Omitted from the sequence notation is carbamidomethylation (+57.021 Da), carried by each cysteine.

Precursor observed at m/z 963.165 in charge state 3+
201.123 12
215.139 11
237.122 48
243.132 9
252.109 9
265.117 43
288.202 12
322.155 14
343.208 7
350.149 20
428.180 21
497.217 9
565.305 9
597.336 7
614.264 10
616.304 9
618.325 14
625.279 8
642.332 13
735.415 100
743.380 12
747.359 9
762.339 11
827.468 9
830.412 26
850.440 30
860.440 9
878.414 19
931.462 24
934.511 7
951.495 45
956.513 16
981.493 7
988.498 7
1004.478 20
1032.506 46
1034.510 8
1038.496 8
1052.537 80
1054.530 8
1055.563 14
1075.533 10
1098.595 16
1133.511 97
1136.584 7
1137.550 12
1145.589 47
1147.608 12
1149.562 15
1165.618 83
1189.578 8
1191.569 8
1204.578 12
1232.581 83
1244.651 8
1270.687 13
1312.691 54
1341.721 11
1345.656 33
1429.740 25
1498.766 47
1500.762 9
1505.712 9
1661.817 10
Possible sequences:
- NHIMEHLEEVILGQVLTTSTGQNPAR [high, 99%]
Modified residues: none | Matched intensity: 34% | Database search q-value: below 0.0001 | From protein: Acetyl-CoA acetyltransferase, cytosolic (A0A5K4F2Y1) | Residues: 55-80 | Species: Schistosoma mansoni | Precursor neutral mass: 2886.473 Da | Stretches of unproven order: N1-H2, I3-E5, L7-E8, G13-Q14, G21-N23, P24-R26
Peak identities: 1133.511 -> b9; 1232.581 -> b10; 1145.589 -> y11; 1032.506 -> y10; 1345.656 -> b11; 830.412 -> y8; 1429.740 -> y14; 931.462 -> y9; 1004.478 -> b8; 642.332 -> y6; 1204.578 -> a10; 743.380 -> y7; 762.339 -> b6; 252.109 -> b2; 625.279 -> b5; 1244.651 -> y12; 343.208 -> y3

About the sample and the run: The specimen is from Schistosoma mansoni. Experimental condition: material: male posterior third (back end); time: adult, 45 days after mouse infection; sex: male. The digest was prepared with trypsin.